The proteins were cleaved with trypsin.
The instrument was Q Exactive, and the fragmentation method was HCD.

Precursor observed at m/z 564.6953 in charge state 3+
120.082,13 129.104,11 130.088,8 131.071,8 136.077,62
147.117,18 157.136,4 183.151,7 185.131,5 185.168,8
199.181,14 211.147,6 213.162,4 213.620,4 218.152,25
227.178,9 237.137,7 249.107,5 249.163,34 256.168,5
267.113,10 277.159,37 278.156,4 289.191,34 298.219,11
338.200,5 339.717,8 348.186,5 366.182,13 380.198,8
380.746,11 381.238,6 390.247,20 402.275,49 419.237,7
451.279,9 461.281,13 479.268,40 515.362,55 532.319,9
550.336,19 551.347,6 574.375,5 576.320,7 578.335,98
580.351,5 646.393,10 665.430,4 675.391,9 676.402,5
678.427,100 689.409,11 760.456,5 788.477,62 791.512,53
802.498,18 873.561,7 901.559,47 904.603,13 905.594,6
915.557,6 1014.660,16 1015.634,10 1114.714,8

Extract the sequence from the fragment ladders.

For precursor m/z 564.6953 and charge 3+: neutral mass 1691.064 Da.

y-ion ladder, read starting at the C-terminus, from H2O plus a proton (19.018):
y1 147.117: +128.099 = K
y2 218.152: +71.035 = A
y3 289.191: +71.039 = A
y4 402.275: +113.084 = L/I
y5 515.362: +113.087 = L/I
y6 678.427: +163.065 = Y
y7 791.512: +113.085 = L/I
y8 904.603: +113.091 = L/I
MH+ minus the last y ion: 787.47 = a gap (residues unknown)

b ions, from the N-terminus, starting at a proton (1.007):
b2 213.162: +212.155 = possibly L/I + V (order not shown)
b4 479.268: +266.106 = possibly E + H (order not shown)
b5 578.335: +99.067 = V
b6 675.391: +97.056 = P
b7 788.477: +113.086 = L/I
b8 901.559: +113.082 = L/I

Combined: [212.155 Da][266.106 Da]VPLLLYLLAAK. These steps give only the mass of each gap. I and L are not distinguished.

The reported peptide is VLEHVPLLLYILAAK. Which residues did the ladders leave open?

212.155: VL, 212.152 by calculation
266.106: EH, 266.102 by calculation
Calculated mass 1691.039 Da; observed 1691.064 Da.

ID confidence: 0.99
Assignments: 147.117: y(1), 218.152: y(2), 289.191: y(3), 402.275: y(4), 515.362: y(5), 678.427: y(6), 339.717: y(6)²⁺, 791.512: y(7), 904.603: y(8), 213.162: b(2), 479.268: b(4), 578.335: b(5), 675.391: b(6), 338.200: b(6)²⁺, 788.477: b(7), 901.559: b(8), 451.279: b(8)²⁺, 129.104: y(1)-H2O, 130.088: y(1)-NH3, 580.351: b(10)-H2O²⁺, 185.168: a(2), 873.561: a(8), 157.136: int LA-CO, 183.151: int PL-CO, 185.131: int LA, 199.181: int LL-CO, 211.147: int PL, 227.178: int LL, 237.137: int HV, 249.163: int LY-CO, 256.168: int LAA, 267.113: int EH, 277.159: int LY, 366.182: int EHV, 380.198: int LEH, 461.281: int YILA, 136.077: Imm-Y